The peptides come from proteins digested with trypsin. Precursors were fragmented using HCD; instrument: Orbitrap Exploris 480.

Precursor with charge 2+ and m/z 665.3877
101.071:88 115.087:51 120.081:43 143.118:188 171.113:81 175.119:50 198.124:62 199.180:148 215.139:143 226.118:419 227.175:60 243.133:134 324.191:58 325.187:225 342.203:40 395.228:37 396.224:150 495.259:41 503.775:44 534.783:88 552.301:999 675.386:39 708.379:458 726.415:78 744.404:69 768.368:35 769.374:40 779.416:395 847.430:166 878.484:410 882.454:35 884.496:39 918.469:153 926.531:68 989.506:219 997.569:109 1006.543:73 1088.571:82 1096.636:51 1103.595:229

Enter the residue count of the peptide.
Residues: 12.

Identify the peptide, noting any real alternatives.
* LLPQVAPEHVAR, very high, 99%

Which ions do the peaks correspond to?
101.071 immonium Q | 143.118 internal VA-CO | 171.113 internal VA | 175.119 y1 | 198.124 internal PQ-CO | 199.180 a2 | 226.118 internal PQ | 227.175 b2 | 325.187 internal PQV | 396.224 internal PQVA | 495.259 y9-NH3 2+ | 503.775 y9 2+ | 552.301 y10 2+ | 708.379 y6 | 779.416 y7 | 878.484 y8 | 1006.543 y9 | 1103.595 y10

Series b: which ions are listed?
b2.